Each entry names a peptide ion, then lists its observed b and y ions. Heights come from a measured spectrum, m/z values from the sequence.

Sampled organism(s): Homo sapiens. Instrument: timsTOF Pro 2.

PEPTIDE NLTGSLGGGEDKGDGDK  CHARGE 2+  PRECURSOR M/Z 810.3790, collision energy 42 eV
<peaks>
mz=228.134 | relInt=1000 | label=b2
mz=319.161 | relInt=381 | label=y3
mz=329.182 | relInt=567 | label=b3
mz=386.203 | relInt=752 | label=b4
mz=473.235 | relInt=423 | label=b5
mz=491.210 | relInt=887 | label=y5
mz=586.320 | relInt=577 | label=b6
mz=619.305 | relInt=526 | label=y6
mz=643.341 | relInt=227 | label=b7
mz=700.362 | relInt=814 | label=b8
mz=734.332 | relInt=928 | label=y7
mz=863.374 | relInt=423 | label=y8
mz=886.427 | relInt=567 | label=b10
mz=920.396 | relInt=619 | label=y9
mz=977.417 | relInt=742 | label=y10
mz=1034.438 | relInt=670 | label=y11
mz=1129.548 | relInt=464 | label=b12
mz=1147.523 | relInt=557 | label=y12
mz=1234.555 | relInt=93 | label=y13
mz=1291.576 | relInt=433 | label=y14
mz=1301.597 | relInt=340 | label=b14
mz=1392.624 | relInt=227 | label=y15
</peaks>

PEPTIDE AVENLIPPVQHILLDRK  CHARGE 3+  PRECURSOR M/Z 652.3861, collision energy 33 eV
<peaks>
mz=303.214 | relInt=76 | label=y2
mz=414.198 | relInt=81 | label=b4
mz=418.241 | relInt=157 | label=y3
mz=527.282 | relInt=134 | label=b5
mz=531.325 | relInt=55 | label=y4
mz=609.870 | relInt=114 | label=y10++
mz=640.366 | relInt=162 | label=b6
mz=644.409 | relInt=144 | label=y5
mz=658.396 | relInt=1000 | label=y11++
mz=714.938 | relInt=213 | label=y12++
mz=757.493 | relInt=123 | label=y6
mz=771.480 | relInt=143 | label=y13++
mz=828.501 | relInt=220 | label=y14++
mz=893.023 | relInt=282 | label=y15++
mz=894.552 | relInt=107 | label=y7
mz=1022.611 | relInt=86 | label=y8
mz=1061.599 | relInt=60 | label=b10
mz=1121.679 | relInt=95 | label=y9
mz=1218.732 | relInt=90 | label=y10
mz=1315.784 | relInt=85 | label=y11
</peaks>

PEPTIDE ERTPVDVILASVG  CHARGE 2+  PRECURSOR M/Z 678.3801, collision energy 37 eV
<peaks>
mz=583.320 | relInt=1000 | label=b5
mz=797.415 | relInt=598 | label=b7
mz=910.499 | relInt=759 | label=b8
mz=1023.583 | relInt=644 | label=b9
mz=1181.652 | relInt=276 | label=b11
</peaks>

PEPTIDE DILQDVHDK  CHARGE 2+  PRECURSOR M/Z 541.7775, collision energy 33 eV
<peaks>
mz=229.118 | relInt=183 | label=b2
mz=262.140 | relInt=271 | label=y2
mz=342.202 | relInt=185 | label=b3
mz=399.199 | relInt=256 | label=y3
mz=470.261 | relInt=190 | label=b4
mz=498.267 | relInt=216 | label=y4
mz=613.294 | relInt=249 | label=y5
mz=741.353 | relInt=543 | label=y6
mz=821.415 | relInt=86 | label=b7
mz=854.437 | relInt=1000 | label=y7
mz=967.521 | relInt=160 | label=y8
</peaks>

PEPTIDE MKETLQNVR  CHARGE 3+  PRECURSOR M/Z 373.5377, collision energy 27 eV
<peaks>
mz=388.230 | relInt=978 | label=y3
mz=389.185 | relInt=333 | label=b3
mz=490.233 | relInt=689 | label=b4
mz=516.289 | relInt=1000 | label=y4
mz=629.373 | relInt=422 | label=y5
mz=730.421 | relInt=767 | label=y6
mz=731.376 | relInt=656 | label=b6
mz=859.463 | relInt=567 | label=y7
</peaks>

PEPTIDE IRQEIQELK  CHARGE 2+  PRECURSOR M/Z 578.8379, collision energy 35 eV
<peaks>
mz=260.197 | relInt=329 | label=y2
mz=270.192 | relInt=357 | label=b2
mz=389.239 | relInt=318 | label=y3
mz=517.298 | relInt=196 | label=y4
mz=527.294 | relInt=375 | label=b4
mz=630.382 | relInt=239 | label=y5
mz=640.378 | relInt=229 | label=b5
mz=759.425 | relInt=193 | label=y6
mz=768.436 | relInt=725 | label=b6
mz=887.483 | relInt=189 | label=y7
mz=897.479 | relInt=1000 | label=b7
mz=1010.563 | relInt=232 | label=b8
</peaks>

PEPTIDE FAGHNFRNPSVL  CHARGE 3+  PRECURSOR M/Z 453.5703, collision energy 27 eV
<peaks>
mz=413.193 | relInt=348 | label=b4
mz=472.728 | relInt=1000 | label=b8++
mz=527.236 | relInt=437 | label=b5
mz=564.770 | relInt=620 | label=b10++
mz=614.305 | relInt=538 | label=b11++
mz=674.305 | relInt=266 | label=b6
mz=944.449 | relInt=759 | label=b8
mz=1128.533 | relInt=133 | label=b10
</peaks>

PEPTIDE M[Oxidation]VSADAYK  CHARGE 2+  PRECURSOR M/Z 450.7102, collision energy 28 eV
<peaks>
mz=310.176 | relInt=284 | label=y2
mz=381.213 | relInt=273 | label=y3
mz=496.240 | relInt=336 | label=y4
mz=520.207 | relInt=199 | label=b5
mz=567.277 | relInt=288 | label=y5
mz=654.309 | relInt=1000 | label=y6
mz=753.378 | relInt=332 | label=y7
mz=754.308 | relInt=225 | label=b7
</peaks>

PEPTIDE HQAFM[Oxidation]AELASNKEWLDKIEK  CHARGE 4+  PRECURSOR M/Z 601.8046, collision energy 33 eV
<peaks>
mz=316.136 | relInt=977 | label=b5++
mz=484.230 | relInt=875 | label=b4
mz=594.835 | relInt=1000 | label=y9++
mz=631.266 | relInt=386 | label=b5
mz=632.361 | relInt=830 | label=y5
mz=651.856 | relInt=898 | label=y10++
mz=695.372 | relInt=716 | label=y11++
mz=730.891 | relInt=773 | label=y12++
mz=745.445 | relInt=477 | label=y6
mz=787.433 | relInt=409 | label=y13++
mz=831.345 | relInt=114 | label=b7
mz=851.954 | relInt=909 | label=y14++
mz=931.525 | relInt=386 | label=y7
mz=944.429 | relInt=602 | label=b8
mz=1302.705 | relInt=125 | label=y10
</peaks>